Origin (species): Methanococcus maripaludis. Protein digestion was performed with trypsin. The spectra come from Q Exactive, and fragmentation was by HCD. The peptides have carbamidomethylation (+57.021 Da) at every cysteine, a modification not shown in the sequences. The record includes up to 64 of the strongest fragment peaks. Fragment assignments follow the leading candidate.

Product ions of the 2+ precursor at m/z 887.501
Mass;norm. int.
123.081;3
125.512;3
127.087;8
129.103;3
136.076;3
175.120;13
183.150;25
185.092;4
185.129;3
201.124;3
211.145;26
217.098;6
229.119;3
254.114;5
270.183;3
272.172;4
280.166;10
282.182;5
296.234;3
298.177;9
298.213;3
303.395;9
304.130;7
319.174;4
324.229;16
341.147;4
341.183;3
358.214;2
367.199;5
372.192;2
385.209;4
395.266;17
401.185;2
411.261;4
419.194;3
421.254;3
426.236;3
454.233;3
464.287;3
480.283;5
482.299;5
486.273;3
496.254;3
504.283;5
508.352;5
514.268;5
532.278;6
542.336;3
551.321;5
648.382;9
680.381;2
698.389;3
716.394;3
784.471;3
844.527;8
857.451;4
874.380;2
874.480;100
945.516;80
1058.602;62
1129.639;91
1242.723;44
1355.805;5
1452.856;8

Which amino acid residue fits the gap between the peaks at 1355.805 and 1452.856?
Taking the difference yields 97.051, in agreement with proline (P), residue mass 97.053.

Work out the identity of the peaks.
y1 = 175.120 | y3 = 421.254 | y5 = 648.382 | y7 = 874.480 | y8 = 945.516 | y9 = 1058.602 | y10 = 1129.639 | y11 = 1242.723 | y12 = 1355.805 | y13 = 1452.856 | b4 = 419.194 | b5 = 532.278 | b7 = 716.394 | y7-NH3 = 857.451 | b2-H2O = 217.098 | b3-H2O = 304.130 | b4-H2O = 401.185 | b5-H2O = 514.268 | b7-H2O = 698.389 | a5 = 504.283 | int PI-CO = 183.150 | int SP = 185.092 | int IA = 185.129 | int PI = 211.145 | int SPI-H2O = 280.166 | int LAP = 282.182 | int SPI = 298.177 | int IIA = 298.213 | int PII = 324.229 | int PEN = 341.147 | int SSPI = 385.209 | int PIIA = 395.266 | int SPII = 411.261 | int PENI = 454.233 | int PIIAL = 508.352

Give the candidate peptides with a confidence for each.
FSSPIIALAPENIVFR (secure, 99%)

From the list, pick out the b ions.
b4, b5 and b7.

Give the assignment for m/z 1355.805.
The ion y12 accounts for m/z 1355.805: the last 12 residues (IIALAPENIVFR), charge 1+.

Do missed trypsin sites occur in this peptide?
No missed sites.